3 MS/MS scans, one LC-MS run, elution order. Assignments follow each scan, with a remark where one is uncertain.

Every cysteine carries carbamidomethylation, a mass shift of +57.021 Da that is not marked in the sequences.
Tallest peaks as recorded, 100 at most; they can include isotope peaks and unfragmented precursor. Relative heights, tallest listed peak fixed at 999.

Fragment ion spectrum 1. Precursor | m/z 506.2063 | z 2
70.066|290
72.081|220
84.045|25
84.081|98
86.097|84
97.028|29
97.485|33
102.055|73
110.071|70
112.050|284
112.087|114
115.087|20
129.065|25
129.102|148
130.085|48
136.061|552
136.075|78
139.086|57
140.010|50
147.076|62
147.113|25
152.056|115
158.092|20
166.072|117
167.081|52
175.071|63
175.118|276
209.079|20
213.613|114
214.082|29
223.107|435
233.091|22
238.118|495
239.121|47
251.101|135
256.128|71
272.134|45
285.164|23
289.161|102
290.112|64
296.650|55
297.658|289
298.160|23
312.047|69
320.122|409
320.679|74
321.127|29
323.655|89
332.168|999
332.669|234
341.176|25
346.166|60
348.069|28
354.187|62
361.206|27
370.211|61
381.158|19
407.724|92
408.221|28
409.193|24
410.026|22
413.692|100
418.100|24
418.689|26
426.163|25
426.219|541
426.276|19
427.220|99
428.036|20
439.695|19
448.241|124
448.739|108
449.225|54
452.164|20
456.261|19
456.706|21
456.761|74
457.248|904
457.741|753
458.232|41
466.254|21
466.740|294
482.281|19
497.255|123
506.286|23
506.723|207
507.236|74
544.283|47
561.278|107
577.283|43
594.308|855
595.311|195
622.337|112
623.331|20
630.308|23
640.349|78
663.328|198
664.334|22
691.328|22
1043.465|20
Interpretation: SYS(ph)PAHNR (99%)
Labelled peaks: {"70.066": "P immonium", "110.071": "H immonium", "112.087": "R-NH3 immonium", "136.075": "Y immonium", "158.092": "y1-NH3+", "175.118": "y1+", "223.107": "a2+", "233.091": "b2-H2O+", "251.101": "b2+", "272.134": "y2-NH3+", "289.161": "y2+", "297.658": "y5++", "298.160": "y5++ 13C", "320.122": "b3-H3PO4+", "321.127": "b3-H3PO4+ 13C", "332.168": "y6-H3PO4++", "332.669": "y6-H3PO4++ 13C", "381.158": "y6++", "409.193": "y3-NH3+", "418.100": "b3+", "426.219": "y3+", "427.220": "y3+ 13C", "497.255": "y4+", "577.283": "y5-NH3+", "594.308": "y5+", "595.311": "y5+ 13C", "663.328": "y6-H3PO4+", "664.334": "y6-H3PO4+ 13C"}

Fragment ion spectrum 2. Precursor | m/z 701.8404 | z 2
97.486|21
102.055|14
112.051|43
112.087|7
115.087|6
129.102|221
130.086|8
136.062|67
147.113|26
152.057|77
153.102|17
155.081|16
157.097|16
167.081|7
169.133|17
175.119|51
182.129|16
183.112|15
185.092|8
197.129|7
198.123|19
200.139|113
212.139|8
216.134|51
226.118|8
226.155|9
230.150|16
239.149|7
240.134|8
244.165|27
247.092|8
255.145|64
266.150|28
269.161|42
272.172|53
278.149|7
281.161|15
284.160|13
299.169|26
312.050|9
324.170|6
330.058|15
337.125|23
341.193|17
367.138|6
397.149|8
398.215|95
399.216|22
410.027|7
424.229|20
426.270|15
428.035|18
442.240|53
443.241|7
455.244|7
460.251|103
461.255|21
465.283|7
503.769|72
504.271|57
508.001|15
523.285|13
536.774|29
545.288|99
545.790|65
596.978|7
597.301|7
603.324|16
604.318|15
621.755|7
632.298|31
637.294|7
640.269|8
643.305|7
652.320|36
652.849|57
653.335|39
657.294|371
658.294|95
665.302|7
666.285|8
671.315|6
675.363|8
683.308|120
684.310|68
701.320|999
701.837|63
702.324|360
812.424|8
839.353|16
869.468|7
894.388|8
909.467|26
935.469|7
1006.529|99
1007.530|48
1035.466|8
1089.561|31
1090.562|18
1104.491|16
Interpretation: SKT(ph)PPKSYSTAR (99%)
Labelled peaks: {"112.087": "R-NH3 immonium", "175.119": "y1+", "198.123": "b2-H2O+", "216.134": "b2+", "299.169": "b3-H3PO4+", "397.149": "b3+", "455.244": "y8++", "503.769": "y9++", "504.271": "y9++ 13C", "545.288": "y10-H3PO4++", "545.790": "y10-H3PO4++ 13C", "597.301": "y5+", "652.849": "parent-H3PO4++", "701.837": "parent++", "812.424": "y7+", "909.467": "y8+", "1006.529": "y9+", "1007.530": "y9+ 13C", "1089.561": "y10-H3PO4+", "1090.562": "y10-H3PO4+ 13C"}

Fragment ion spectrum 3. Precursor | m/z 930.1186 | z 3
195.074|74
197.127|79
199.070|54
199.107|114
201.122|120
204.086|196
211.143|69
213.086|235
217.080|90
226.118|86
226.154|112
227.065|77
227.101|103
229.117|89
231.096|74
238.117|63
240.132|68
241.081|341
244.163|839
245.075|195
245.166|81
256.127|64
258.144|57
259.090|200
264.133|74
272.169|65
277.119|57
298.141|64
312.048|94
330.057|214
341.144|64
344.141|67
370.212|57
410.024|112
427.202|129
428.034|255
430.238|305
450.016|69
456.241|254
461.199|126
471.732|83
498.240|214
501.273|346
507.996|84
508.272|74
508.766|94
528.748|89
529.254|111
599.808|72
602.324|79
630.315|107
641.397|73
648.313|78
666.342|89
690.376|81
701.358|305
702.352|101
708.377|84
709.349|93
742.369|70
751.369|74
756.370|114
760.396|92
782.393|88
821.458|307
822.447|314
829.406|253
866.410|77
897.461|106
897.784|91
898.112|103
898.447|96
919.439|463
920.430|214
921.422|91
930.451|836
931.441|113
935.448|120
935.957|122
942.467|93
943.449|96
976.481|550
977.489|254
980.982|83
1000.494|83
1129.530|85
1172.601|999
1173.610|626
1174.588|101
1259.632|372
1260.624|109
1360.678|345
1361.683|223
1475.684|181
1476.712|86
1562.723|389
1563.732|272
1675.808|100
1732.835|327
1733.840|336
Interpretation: RSNS(ph)APLIHGLSDTSPVFQAEAPSAR (65%) or RS(ph)NSAPLIHGLSDTSPVFQAEAPSAR (35%)
The site of the modification is ambiguous.
Labelled peaks, taking the likeliest candidate: {"197.127": "PV internal", "199.070": "DT-H2O internal", "201.122": "LS internal", "211.143": "PL internal", "217.080": "DT internal", "238.117": "APS-H2O internal", "240.132": "GLS-H2O internal", "256.127": "APS internal", "258.144": "GLS internal", "427.202": "b4-H3PO4+", "430.238": "y4+", "498.240": "b5-H3PO4+", "501.273": "y5+", "508.272": "b10-H3PO4++", "528.748": "b9++", "529.254": "b9++ 13C", "630.315": "y6+", "648.313": "b12-H2O++", "701.358": "y7+", "708.377": "b7-H3PO4+", "821.458": "b8-H3PO4+", "829.406": "y8+", "897.461": "parent-H3PO4+++", "919.439": "b8+", "935.448": "y18++", "935.957": "y18++ 13C", "976.481": "y9+", "977.489": "y9+ 13C", "1172.601": "y11+", "1173.610": "y11+ 13C", "1259.632": "y12+", "1260.624": "y12+ 13C", "1360.678": "y13+", "1361.683": "y13+ 13C", "1475.684": "y14+", "1562.723": "y15+", "1563.732": "y15+ 13C", "1675.808": "y16+", "1732.835": "y17+", "1733.840": "y17+ 13C"}

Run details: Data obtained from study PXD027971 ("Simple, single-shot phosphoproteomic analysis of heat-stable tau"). Species in the dataset: Macaca mulatta and Rattus norvegicus. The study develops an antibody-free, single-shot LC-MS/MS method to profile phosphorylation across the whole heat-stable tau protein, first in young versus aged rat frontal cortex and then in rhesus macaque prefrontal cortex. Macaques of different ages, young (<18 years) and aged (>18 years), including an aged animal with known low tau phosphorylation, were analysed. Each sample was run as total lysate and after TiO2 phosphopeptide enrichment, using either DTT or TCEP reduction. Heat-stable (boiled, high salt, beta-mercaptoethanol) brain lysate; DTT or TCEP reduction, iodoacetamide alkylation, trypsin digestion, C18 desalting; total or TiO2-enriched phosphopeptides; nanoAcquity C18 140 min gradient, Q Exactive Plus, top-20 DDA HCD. The sample: material: dorsolateral prefrontal cortex; time: 28.6 years of age; age group: aged; extract: heat-stable fraction, TiO2 phosphopeptide enrichment. Digestion was done with trypsin.